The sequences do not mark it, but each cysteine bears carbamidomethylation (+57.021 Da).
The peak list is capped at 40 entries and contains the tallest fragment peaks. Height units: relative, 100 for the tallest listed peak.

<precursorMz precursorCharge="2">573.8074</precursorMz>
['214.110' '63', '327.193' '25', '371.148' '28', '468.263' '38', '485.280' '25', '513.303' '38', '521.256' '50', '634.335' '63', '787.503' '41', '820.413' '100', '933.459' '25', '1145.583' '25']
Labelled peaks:
y4 521.256
y5 +L 634.335
y6 +W 820.413
Suggested sequence: VNLWLVCSR
Match confidence: very likely, 90%
Modifications: only the fixed ones
Elemental formula: C51H83N15O13S
Matched intensity: 41%
Bond coverage: 3 of 8
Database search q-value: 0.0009
Source protein: Unconventional myosin-VI (Myo6, Q64331)
Position in protein: 784-792
Protein's organism: Mus musculus
Order not fixed by the main ion series: V1-L3, V6-R9

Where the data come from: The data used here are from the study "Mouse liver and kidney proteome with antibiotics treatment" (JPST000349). Taxonomy: Mus musculus. The sample: material: kidney. Digest: trypsin. The data come from TripleTOF 5600.